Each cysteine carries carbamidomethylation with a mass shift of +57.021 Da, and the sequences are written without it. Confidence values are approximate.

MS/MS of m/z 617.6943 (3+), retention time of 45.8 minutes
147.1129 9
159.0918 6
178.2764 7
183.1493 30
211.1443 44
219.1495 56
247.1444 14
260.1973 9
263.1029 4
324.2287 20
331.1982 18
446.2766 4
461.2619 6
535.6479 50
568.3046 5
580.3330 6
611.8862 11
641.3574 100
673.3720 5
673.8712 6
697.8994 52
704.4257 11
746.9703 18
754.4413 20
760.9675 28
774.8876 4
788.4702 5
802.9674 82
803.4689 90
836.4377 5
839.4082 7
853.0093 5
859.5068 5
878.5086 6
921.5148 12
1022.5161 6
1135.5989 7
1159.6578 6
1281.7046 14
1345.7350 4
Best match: FVPLLPGNRSPNLWLK
Confidence in the match: 90%
Not ruled out: none
PTMs: none
Molecular formula: C89H139N23O20
Theoretical neutral mass: 1850.0567 Da
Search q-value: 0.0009
Organism: Homo sapiens
Order not fixed by the main ion series: F1-V2, P6-L13
Marked peaks:
147.11,y1
159.09,immonium W
183.15,internal-PL-CO
211.14,internal-PL
219.15,a2
247.14,b2
260.20,y2
324.23,internal-PLL
446.28,y3
535.65,y14^3+
641.36,y11^2+
697.90,y12^2+
754.44,y13^2+
802.97,y14^2+
803.47,y14^2+ M+1
1281.70,y11

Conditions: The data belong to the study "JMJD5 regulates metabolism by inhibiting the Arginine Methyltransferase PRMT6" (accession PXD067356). Species in the dataset: Homo sapiens and Mus musculus. Experimental condition: genotype: JMJD5 catalytically dead mutant. Proteolysis: trypsin. Instrument: Orbitrap Fusion Lumos; fragmentation: HCD.